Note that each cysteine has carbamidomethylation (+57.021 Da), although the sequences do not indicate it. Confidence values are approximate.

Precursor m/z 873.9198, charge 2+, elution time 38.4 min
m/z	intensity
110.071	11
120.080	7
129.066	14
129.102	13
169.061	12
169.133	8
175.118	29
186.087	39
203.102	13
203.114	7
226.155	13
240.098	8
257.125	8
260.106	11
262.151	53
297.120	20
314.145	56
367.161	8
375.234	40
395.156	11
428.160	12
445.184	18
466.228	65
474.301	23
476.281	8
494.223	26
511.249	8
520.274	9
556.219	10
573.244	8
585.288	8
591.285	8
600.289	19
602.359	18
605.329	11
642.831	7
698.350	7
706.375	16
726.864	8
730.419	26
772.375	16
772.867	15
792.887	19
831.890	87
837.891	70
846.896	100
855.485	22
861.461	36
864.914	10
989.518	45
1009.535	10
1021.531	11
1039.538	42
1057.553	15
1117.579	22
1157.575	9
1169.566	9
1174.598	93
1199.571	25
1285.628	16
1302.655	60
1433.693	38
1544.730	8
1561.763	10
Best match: GQQMQGQQMQQVISR
Chance of being right: 99%
Other candidates: -
Modifications: none
Formula: C69H119N25O24S2
Calculated monoisotopic mass: 1745.8301 Da
Precursor error: -2.9 ppm
Explained intensity: 52%
Cleavages seen: 13 of 14
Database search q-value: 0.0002
Precursor neutral mass: 1745.825 Da
Cleavage: one end was not made by the enzyme
Order not shown by the fragments: G1-Q2
Assignments:
110.071	11	unassigned
120.080	7	unassigned
129.066	14	unassigned
129.102	13	unassigned
169.061	12	b2-NH3
169.133	8	unassigned
175.118	29	y1
186.087	39	b2
203.102	13	unassigned
203.114	7	unassigned
226.155	13	unassigned
240.098	8	unassigned
257.125	8	int QQ
260.106	11	int QM
262.151	53	y2
297.120	20	b3-NH3
314.145	56	b3
367.161	8	unassigned
375.234	40	y3
395.156	11	unassigned
428.160	12	b4-NH3
445.184	18	b4
466.228	65	unassigned
474.301	23	y4
476.281	8	unassigned
494.223	26	unassigned
511.249	8	unassigned
520.274	9	unassigned
556.219	10	b5-NH3
573.244	8	b5
585.288	8	unassigned
591.285	8	unassigned
600.289	19	unassigned
602.359	18	y5
605.329	11	unassigned
642.831	7	y11-H2O++
698.350	7	unassigned
706.375	16	unassigned
726.864	8	unassigned
730.419	26	y6
772.375	16	y13-H2O++
772.867	15	y13-NH3++
792.887	19	unassigned
831.890	87	unassigned
837.891	70	unassigned
846.896	100	unassigned
855.485	22	unassigned
861.461	36	y7
864.914	10	precursor-H2O++
989.518	45	y8
1009.535	10	unassigned
1021.531	11	unassigned
1039.538	42	unassigned
1057.553	15	unassigned
1117.579	22	y9
1157.575	9	y10-NH3
1169.566	9	unassigned
1174.598	93	y10
1199.571	25	unassigned
1285.628	16	y11-NH3
1302.655	60	y11
1433.693	38	y12
1544.730	8	y13-NH3
1561.763	10	y13

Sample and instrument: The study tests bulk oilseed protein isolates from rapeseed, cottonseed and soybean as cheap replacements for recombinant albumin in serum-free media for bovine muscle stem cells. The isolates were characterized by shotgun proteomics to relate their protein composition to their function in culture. Sample details: organism: Brassica napus; material: rapeseed protein isolate; extract: alkaline extraction, acid precipitation, soluble at pH 7.2, ultrafiltration 3 kDa. The protease here was trypsin. Mass spectrometer: Orbitrap Exploris 480. Fragmentation method: HCD.